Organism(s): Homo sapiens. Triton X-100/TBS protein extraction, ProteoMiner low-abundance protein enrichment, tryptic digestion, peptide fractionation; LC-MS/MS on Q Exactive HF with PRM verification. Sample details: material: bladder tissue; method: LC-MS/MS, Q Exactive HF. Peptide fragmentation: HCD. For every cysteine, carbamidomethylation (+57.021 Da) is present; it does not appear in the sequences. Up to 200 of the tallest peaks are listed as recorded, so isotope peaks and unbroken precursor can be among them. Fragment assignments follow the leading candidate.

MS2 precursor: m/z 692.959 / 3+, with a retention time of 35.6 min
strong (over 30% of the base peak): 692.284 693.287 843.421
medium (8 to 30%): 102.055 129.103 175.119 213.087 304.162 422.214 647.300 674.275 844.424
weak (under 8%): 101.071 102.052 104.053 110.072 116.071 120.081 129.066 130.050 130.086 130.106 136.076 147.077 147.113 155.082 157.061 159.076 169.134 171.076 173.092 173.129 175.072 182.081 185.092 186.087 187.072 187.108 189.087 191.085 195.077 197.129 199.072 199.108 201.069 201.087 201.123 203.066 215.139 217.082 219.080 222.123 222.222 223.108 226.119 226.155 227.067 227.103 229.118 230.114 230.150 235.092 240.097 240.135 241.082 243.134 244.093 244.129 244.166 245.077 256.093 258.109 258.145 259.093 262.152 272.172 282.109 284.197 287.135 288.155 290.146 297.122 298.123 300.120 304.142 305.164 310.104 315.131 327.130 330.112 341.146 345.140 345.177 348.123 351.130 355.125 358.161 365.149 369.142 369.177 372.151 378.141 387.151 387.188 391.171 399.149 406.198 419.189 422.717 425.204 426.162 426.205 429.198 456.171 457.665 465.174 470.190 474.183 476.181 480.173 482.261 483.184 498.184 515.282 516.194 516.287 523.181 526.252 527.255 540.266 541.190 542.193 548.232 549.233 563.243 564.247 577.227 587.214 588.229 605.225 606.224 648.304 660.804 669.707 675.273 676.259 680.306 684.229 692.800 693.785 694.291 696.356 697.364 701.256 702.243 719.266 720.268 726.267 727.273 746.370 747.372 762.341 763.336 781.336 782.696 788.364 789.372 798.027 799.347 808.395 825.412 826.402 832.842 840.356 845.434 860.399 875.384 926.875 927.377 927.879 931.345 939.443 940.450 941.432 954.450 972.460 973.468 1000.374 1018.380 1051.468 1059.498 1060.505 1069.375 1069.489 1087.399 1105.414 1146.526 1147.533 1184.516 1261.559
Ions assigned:
- y1+ +R, 175.12
- y2+ +E, 304.16
- y3+ +D, 419.19
- y4+ +E, 548.23
- y5+ +V, 647.30
- y6+ +V, 746.37
- y7+ +P, 843.42
- y7++, 422.21
- y8+ +E, 972.46
- y9+ +S, 1059.50
- y10+ +S, 1146.53
- y11+ +D, 1261.56
- b2+ +MS, 219.08
- b3+ +E, 348.12
- b4+ +Q, 476.18
- b5+ +E, 605.23
- b6+ +N, 719.27
- b8+ +PD, 931.35
- b9+ +S, 1018.38
- b10+ +S, 1105.41
- y2-NH3+, 287.14
- y7-H2O+, 825.41
- y7-NH3+, 826.40
- y8-H2O+, 954.45
- b2-H2O+, 201.07
- b3-H2O+, 330.11
- b5-H2O+, 587.21
- b6-H2O+, 701.26
- b6-NH3+, 702.24
- b9-H2O+, 1000.37
- b10-H2O+, 1087.40
- a2+, 191.09
- a5+, 577.23
- internal SS-CO, 147.08
- internal SS-H2O, 157.06
- internal PV-CO, 169.13
- internal SS, 175.07
- internal PD-CO, 185.09
- internal SE-CO, 189.09
- internal PV, 197.13
- internal SE-H2O, 199.07
- internal EP-CO, 199.11
- internal VE-CO, 201.12
- internal DS, 203.07
- internal PD, 213.09
- internal SE, 217.08
- internal ED-H2O, 227.07
- internal EP, 227.10
- internal VE, 229.12
- internal EQ-CO, 230.11
- internal EQ-H2O, 240.10
- internal EN, 244.09
- internal ED, 245.08
- internal EQ, 258.11
- internal PDS-H2O, 282.11
- internal PDS, 300.12
- internal NPD, 327.13
- internal ENP, 341.15
- internal SEQ, 345.14
- internal EQE-H2O, 369.14
- internal QEN, 372.15
- internal EQE, 387.15
- internal ENPD, 456.17
- internal SEQE, 474.18
- internal PDSSE, 516.19
- internal PVVED, 540.27
- imm. Q, 101.07
- imm. E, 102.06
- imm. M, 104.05
- y2+ 13C, 305.16
- y7++ 13C, 422.72
- y4+ 13C, 549.23
- b5+ 13C, 606.22
- y5+ 13C, 648.30
- b6+ 13C, 720.27
- y6+ 13C, 747.37
- y7+ 13C, 844.42
- y7+ 13C2, 845.43
- y8+ 13C, 973.47
- y9+ 13C, 1060.51
- y10+ 13C, 1147.53
Ranking:
- MSEQENPDSSEPVVEDER [near certain, 99%]
Molecular formula: C82H129N23O38S; Calculated mass: 2075.8590 Da; Bonds covered: 16 of 17; Species: Homo sapiens